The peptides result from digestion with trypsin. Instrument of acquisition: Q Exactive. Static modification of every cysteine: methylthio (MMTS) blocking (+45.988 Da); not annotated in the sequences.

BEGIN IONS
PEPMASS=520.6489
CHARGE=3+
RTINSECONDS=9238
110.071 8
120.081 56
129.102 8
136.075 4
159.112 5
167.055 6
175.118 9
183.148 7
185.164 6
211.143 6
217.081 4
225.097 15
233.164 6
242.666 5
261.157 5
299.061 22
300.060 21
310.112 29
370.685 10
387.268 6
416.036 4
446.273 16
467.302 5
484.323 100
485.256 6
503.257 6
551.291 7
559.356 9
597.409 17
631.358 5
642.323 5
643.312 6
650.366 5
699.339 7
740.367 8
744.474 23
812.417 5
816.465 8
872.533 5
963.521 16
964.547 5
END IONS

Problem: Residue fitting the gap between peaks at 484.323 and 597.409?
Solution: Gap of 113.086 observed, consistent with residue mass 113.084 for leucine or isoleucine (L/I).

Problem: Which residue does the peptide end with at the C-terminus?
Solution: The residue is arginine (R).

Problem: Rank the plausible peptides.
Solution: KAVFIEQFLPIVR
Probability: 0.99

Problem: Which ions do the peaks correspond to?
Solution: y4 484.323 | F immonium 120.081 | y6 744.474 | y5 597.409 | b4 446.273 | b8 963.521 | y1 175.118 | b5 559.356 | b7 816.465 | int(LP-CO) 183.148 | y3 387.268 | int(LP) 211.143 | int(FI-CO) 233.164 | y4++ 242.666 | y10++ 631.358 | y4-NH3 467.302 | int(FI) 261.157 | y7 872.533

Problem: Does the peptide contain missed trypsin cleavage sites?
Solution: 1 missed, following K1.

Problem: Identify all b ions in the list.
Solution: b4, b5, b7 and b8.

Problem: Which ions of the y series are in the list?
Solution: y1, y3, y4, y5, y6, y7 and y10.